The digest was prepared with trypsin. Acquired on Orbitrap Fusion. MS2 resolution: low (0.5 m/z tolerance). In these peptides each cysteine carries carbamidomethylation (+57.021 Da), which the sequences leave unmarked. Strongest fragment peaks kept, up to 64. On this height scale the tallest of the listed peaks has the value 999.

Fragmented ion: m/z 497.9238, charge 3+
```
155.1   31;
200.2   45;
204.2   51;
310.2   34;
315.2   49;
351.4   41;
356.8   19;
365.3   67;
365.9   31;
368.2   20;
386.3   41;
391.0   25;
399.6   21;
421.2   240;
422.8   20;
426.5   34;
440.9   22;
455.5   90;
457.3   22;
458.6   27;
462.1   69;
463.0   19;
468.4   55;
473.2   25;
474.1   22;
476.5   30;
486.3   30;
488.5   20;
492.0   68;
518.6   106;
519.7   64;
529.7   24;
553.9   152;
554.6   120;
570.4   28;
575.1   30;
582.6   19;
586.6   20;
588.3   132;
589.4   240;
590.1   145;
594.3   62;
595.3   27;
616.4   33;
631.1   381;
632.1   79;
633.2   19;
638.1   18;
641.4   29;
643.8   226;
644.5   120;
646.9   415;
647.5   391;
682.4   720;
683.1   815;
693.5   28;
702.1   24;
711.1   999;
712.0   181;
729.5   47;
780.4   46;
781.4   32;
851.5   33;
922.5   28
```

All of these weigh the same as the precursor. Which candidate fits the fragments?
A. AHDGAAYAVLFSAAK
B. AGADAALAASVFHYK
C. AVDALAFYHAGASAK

Option B. In terms of matched b and y ions, the counts are 3 for A, 22 for B and 7 for C.

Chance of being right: 99%
Peaks accounted for: 310.2 [y2], 594.3 [y4], 693.5 [y5], 780.4 [y6], 851.5 [y7], 922.5 [y8], 518.6 [y9^2+], 553.9 [y10^2+], 589.4 [y11^2+], 646.9 [y12^2+], 682.4 [y13^2+], 455.5 [y13^3+], 711.1 [y14^2+], 200.2 [b3], 315.2 [b4], 386.3 [b5], 457.3 [b6], 570.4 [b7], 641.4 [b8], 595.3 [y4 M+1]